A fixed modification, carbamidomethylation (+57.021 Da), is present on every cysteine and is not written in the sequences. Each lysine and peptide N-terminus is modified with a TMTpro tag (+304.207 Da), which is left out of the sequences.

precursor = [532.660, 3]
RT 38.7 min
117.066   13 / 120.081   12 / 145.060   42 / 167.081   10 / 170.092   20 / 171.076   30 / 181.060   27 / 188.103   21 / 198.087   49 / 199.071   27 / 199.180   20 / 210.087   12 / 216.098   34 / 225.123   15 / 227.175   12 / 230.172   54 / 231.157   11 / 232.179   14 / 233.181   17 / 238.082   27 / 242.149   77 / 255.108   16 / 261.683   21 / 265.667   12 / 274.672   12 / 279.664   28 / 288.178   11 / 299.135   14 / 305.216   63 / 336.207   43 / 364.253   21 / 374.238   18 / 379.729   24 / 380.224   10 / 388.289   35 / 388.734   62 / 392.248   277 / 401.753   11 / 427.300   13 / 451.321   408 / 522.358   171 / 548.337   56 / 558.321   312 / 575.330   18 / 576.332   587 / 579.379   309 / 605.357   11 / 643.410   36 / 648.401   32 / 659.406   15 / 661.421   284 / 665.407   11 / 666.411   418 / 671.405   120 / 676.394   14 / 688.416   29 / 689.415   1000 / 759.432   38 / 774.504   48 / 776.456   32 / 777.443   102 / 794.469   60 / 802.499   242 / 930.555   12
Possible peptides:
#1 SPSLLQSGAK, 99%
Modified residues: only the fixed ones
Calculated monoisotopic mass: 1594.9540 Da
Backbone bonds with an ion: 8 of 9
From protein: Myb-binding protein 1A (MYBBP1A, Q9BQG0)
Location: 1308-1317
Protein's organism: Homo sapiens
Neutral mass: 1594.958 Da
Residues the ladder does not order: P2-S3
Annotation: internal-SG-CO (117.066), internal-SG (145.060), internal-QS-CO (188.103), internal-QS-H2O (198.087), internal-LL-CO (199.180), internal-QS (216.098), internal-LL (227.175), internal-LQ (242.149), y2++ (261.683), tag ion (305.216), a1+ (364.253), y5-H2O++ (388.734), b1+ (392.248), y1+ (451.321), y2+ (522.358), a3+ (548.337), b3-H2O+ (558.321), b3+ (576.332), y3+ (579.379), y4-H2O+ (648.401), a4+ (661.421), y4+ (666.411), b4-H2O+ (671.405), b4+ (689.415), a5+ (774.504), y5-H2O+ (776.456), y5-NH3+ (777.443), y5+ (794.469), b5+ (802.499), b6+ (930.555)

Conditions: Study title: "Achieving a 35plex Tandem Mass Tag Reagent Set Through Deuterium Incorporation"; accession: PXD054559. In terms of species, the sample is from Homo sapiens. enzyme=trypsin. The experiment used HCD for fragmentation.